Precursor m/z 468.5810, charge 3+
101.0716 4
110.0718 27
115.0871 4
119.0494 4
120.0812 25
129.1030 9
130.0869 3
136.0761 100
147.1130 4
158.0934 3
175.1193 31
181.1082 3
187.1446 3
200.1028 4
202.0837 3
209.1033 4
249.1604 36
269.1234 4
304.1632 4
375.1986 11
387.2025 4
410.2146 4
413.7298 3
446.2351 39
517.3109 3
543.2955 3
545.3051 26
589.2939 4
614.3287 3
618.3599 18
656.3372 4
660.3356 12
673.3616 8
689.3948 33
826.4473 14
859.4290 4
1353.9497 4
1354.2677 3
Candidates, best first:
* KS(fo)TPFAAQVAAER [45%]
* KST(fo)PFAAQVAAER [35%]
* (fo)-KSTPFAAQVAAER [5%]
* other [15%]
These differ only in where the modification sits.
Neutral mass: 1402.721 Da
Explained peaks, taking the likeliest candidate: 101.0716 (Imm-Q); 120.0812 (Imm-F); 158.0934 (y1-NH3); 175.1193 (y1); 304.1632 (y2); 375.1986 (y3); 387.2025 (int PFAA); 446.2351 (y4); 545.3051 (y5); 589.2939 (b5); 614.3287 (int PFAAQV); 656.3372 (y6-NH3); 660.3356 (b6); 673.3616 (y6); 859.4290 (b8)

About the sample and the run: Proteins were digested with trypsin. Ion dissociation was performed by HCD.